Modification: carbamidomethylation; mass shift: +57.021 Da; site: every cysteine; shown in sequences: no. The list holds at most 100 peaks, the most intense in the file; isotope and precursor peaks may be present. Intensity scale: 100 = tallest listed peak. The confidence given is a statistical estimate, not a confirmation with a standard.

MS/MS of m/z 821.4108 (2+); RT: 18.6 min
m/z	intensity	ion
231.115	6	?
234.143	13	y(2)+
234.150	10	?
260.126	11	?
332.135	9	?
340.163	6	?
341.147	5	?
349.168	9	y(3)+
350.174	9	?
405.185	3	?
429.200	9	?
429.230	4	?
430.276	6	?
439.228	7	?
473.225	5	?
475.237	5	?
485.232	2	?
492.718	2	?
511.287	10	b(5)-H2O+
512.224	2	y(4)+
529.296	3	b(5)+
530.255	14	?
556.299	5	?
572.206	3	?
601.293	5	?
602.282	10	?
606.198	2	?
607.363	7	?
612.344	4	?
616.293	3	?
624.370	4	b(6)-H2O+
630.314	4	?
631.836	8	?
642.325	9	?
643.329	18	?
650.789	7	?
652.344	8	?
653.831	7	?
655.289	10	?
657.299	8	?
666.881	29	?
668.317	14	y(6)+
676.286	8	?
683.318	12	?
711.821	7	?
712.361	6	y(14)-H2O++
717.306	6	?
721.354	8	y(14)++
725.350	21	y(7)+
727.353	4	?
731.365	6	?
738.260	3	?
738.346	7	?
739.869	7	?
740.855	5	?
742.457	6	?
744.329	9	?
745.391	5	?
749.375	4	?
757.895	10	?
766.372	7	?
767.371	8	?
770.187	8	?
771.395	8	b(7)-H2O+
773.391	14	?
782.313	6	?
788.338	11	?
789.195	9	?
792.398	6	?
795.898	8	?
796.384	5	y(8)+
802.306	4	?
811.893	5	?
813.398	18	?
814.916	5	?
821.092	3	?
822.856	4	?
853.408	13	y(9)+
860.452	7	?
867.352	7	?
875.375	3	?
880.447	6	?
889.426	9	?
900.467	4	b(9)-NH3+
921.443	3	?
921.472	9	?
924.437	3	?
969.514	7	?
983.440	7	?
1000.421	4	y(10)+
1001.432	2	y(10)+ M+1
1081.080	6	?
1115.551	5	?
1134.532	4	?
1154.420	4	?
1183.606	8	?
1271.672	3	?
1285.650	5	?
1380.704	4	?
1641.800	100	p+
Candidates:
* SLLNTLM(ox)GAGGVYDSK (prob. 0.99)
Mods: oxidation on M7
Calculated monoisotopic mass: 1640.8080 Da
Precursor mass error: -0.6 ppm
Bonds covered: 10 of 15
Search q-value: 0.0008

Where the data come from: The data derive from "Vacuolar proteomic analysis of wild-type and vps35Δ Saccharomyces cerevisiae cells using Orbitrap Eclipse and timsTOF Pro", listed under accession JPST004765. The specimen is from Saccharomyces cerevisiae. Sample details: strain: BY4741; material: isolated vacuoles; genotype: wild type; time: stationary phase. Protease for the digest: trypsin.